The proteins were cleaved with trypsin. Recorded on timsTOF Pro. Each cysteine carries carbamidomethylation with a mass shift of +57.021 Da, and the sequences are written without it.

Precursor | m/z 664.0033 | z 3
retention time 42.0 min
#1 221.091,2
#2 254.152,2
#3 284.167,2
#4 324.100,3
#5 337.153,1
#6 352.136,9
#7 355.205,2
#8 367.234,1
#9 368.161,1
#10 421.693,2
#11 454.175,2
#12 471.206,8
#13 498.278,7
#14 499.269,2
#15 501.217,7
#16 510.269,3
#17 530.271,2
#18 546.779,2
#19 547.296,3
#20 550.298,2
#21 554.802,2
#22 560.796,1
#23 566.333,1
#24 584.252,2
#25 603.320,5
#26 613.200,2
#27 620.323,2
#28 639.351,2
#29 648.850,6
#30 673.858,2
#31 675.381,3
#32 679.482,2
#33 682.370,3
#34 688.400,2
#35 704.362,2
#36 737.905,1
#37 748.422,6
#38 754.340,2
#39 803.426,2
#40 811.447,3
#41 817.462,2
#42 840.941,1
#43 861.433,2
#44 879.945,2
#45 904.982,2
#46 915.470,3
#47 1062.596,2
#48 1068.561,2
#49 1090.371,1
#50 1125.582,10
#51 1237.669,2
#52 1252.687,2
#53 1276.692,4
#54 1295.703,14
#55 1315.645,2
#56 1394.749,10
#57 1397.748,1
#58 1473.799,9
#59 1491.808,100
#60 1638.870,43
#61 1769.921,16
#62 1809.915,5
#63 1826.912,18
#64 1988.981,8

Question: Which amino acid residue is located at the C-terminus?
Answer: K (lysine).

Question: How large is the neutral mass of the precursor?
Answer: The value is 1988.988 Da, the product of (m/z − 1.00728) and 3.

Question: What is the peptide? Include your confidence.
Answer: YGMFPVGLGNHLTFTAHK - 99%

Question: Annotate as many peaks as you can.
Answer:
- 1491.808: y14
- 1638.870: y15
- 1826.912: y17
- 1769.921: y16
- 1295.703: y12
- 1394.749: y13
- 1125.582: y10
- 352.136: b3
- 1473.799: y14-H2O
- 603.320: y5
- 1809.915: y17-NH3
- 221.091: b2
- 1068.561: y9
- 704.362: y6
- 904.982: y17-H2O++
- 817.462: y7
- 284.167: y2
- 355.205: y3
- 639.351: y12-H2O++
- 737.905: y14-NH3++
- 367.234: internal-PVGL

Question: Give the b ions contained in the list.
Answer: b2 and b3.

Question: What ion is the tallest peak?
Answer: The peak at m/z 1491.808 is the ion y14, which here means the last 14 residues (PVGLGNHLTFTAHK), charge 1+.

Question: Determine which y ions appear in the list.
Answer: y2, y3, y5, y6, y7, y9, y10, y12, y13, y14, y15, y16 and y17.

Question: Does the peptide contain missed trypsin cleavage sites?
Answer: No.